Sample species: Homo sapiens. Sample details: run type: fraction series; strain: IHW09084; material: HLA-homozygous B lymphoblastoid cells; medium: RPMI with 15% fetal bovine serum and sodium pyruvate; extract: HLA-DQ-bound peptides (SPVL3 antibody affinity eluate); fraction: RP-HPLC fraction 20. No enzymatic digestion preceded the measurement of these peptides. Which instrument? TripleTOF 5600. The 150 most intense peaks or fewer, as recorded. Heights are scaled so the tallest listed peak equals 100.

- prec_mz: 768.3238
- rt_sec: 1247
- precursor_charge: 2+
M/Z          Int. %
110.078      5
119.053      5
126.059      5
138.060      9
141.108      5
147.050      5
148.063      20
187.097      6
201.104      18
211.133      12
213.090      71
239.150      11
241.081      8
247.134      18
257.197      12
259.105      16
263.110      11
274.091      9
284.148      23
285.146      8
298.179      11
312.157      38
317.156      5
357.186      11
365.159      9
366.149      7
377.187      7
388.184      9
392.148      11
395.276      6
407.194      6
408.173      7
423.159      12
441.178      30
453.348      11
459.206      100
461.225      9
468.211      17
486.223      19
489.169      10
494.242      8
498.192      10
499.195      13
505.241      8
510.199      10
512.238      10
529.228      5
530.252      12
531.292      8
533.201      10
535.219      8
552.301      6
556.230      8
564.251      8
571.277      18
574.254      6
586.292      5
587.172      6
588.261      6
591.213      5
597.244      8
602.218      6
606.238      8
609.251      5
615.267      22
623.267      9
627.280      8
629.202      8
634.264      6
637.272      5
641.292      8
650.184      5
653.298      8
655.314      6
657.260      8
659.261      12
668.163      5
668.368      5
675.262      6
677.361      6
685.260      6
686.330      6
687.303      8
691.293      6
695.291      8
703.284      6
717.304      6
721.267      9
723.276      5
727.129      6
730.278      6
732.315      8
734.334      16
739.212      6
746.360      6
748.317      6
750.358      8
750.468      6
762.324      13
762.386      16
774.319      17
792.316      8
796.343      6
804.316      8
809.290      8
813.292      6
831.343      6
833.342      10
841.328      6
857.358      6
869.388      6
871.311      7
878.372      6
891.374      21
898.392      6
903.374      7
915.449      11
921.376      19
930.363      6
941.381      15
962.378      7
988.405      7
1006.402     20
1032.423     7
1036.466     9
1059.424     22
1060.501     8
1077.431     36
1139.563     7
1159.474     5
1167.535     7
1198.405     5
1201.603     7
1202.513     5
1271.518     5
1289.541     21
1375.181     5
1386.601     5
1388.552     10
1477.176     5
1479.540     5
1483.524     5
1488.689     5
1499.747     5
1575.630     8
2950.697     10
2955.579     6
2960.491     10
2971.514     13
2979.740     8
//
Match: GVEAEEFEDAPDVE 99%
Molecular formula: C65H94N14O29; Calculated monoisotopic mass: 1534.6311 Da; Mass error: +1.3 ppm; Matched intensity: 31%; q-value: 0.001; Protein: ATPase GET3 (GET3, O43681); Protein's organism: Homo sapiens; Order not shown by the fragments: G1-E5, P11-D12
Fragment matches:
| m/z | ion |
|---|---|
| 148.063 | y1 |
| 247.134 | y2 |
| 459.206 | y4 |
| 530.252 | y5 |
| 774.319 | y7 |
| 921.376 | y8 |
| 486.223 | b5 |
| 615.267 | b6 |
| 762.324 | b7 |
| 891.374 | b8 |
| 1006.402 | b9 |
| 1077.431 | b10 |
| 1289.541 | b12 |
| 512.238 | y5-18 |
| 903.374 | y8-18 |
| 1032.423 | y9-18 |
| 468.211 | b5-18 |
| 597.244 | b6-18 |
| 988.405 | b9-18 |
| 1059.424 | b10-18 |
| 1271.518 | b12-18 |
| 734.334 | a7 |
| 312.157 | int PDV |
| 392.148 | int FED |